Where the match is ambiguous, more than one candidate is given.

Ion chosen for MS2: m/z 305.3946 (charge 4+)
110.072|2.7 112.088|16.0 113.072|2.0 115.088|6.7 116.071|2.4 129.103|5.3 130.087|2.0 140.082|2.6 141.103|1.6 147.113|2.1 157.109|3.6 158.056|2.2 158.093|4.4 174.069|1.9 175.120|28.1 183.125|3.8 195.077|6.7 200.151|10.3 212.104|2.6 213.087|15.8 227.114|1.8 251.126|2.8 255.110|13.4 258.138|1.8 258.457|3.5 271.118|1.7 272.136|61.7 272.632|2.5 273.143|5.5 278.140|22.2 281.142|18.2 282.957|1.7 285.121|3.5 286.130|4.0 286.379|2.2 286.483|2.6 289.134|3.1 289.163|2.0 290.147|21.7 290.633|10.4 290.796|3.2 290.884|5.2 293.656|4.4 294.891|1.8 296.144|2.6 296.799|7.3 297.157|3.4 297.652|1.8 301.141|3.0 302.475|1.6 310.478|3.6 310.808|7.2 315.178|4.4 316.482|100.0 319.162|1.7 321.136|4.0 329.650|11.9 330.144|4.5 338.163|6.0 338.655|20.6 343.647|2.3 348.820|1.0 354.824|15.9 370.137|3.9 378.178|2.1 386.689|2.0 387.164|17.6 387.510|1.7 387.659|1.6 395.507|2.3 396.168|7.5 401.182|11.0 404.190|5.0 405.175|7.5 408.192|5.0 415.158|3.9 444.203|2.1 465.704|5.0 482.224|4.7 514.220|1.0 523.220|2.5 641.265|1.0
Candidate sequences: {"RDDRDRDDR": "99%"}
Modified residues: none; Precursor error: -0.4 ppm; Precursor neutral mass: 1217.549 Da
Assignments: y7^3+ 316.482, b2 272.136, y1 175.120, y6^3+ 278.140, y2 290.147, y5^2+ 338.655, y4^2+ 281.142, b3 387.164, immonium R-NH3 112.088, y8^3+ 354.824, b2-NH3 255.110, b5^2+ 329.650, y3 405.175, y7-NH3^2+ 465.704, y6-NH3^2+ 408.192, y5-NH3^2+ 330.144, y1-NH3 158.093, b5-NH3^2+ 321.136, b3-NH3 370.137, b7^3+ 310.478, y1-H2O 157.109, precursor-NH3^4+ 301.141, y8-NH3^2+ 523.220, b8-NH3^2+ 514.220, b8^3+ 348.820, b5-NH3 641.265

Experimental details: The sample was obtained from Homo sapiens. Experimental condition: material: cell line; strain: IGROV1. Protein cleavage by trypsin. For these spectra the fragmentation method was HCD.